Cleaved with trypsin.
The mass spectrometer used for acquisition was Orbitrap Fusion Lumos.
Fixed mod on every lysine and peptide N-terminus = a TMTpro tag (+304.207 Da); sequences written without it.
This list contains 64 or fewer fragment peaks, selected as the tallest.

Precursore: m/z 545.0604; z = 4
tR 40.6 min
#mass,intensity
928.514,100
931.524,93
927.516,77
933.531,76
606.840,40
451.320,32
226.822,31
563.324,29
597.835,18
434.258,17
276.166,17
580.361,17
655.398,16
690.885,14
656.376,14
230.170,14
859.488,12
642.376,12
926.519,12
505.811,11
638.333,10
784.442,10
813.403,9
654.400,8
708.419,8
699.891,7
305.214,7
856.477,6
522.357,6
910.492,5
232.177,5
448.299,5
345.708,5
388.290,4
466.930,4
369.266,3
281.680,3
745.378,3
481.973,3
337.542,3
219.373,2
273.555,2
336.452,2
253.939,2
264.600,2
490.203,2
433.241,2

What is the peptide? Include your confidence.
KSADDSVSAQEK (very strong)

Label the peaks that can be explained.
281.680 → y2-H2O 2+
305.214 → cleaved tag
345.708 → y3-H2O 2+
369.266 → b1 2+
448.299 → b3 2+
451.320 → y1
505.811 → b4 2+
563.324 → b5 2+
580.361 → y2
597.835 → b6-H2O 2+
606.840 → b6 2+
656.376 → b7 2+
690.885 → b8-H2O 2+
699.891 → b8 2+
708.419 → y3